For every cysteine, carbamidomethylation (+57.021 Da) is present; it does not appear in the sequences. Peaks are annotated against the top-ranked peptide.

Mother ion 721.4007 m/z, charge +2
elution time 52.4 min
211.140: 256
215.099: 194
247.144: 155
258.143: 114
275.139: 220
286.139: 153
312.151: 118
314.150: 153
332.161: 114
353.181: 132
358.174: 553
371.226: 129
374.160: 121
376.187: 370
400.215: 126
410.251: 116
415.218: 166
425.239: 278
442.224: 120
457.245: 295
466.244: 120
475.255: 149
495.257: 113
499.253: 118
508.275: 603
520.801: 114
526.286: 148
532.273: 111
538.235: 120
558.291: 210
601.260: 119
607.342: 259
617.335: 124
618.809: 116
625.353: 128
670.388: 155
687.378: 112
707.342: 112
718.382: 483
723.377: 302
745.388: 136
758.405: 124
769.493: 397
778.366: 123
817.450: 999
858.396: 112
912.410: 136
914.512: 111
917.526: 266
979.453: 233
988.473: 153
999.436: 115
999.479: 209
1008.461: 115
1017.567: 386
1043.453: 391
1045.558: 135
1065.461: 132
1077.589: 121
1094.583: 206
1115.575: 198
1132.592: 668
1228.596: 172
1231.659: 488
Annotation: 617.335: y5; 718.382: y6 +T; 817.450: y7 +V; 1017.567: y9 +TV; 1132.592: y10 +D; 1231.659: y11 +V; 211.140: b2 +[Delta:H(2)C(2)]-LA; 425.239: b4 +VD; 526.286: b5 +T; 625.353: b6 +V; 1115.575: y10-NH3; 558.291: y10-NH3(2+); 508.275: b5-H2O; 607.342: b6-H2O; 286.139: int AVD; 415.218: int VDTV
Possible peptides:
- [Delta:H(2)C(2)]-LAVDTVVTNLQSR: fairly high
Modified residues: an acetaldehyde adduct on the N-terminus
Error: -4.7 ppm
Bonds covered: 7 of 12
Residues the ladder does not order: L1-A2, N9-R13

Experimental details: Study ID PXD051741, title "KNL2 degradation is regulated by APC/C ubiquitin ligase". Organism(s): Arabidopsis thaliana. Enzyme: trypsin. The instrument was maXis.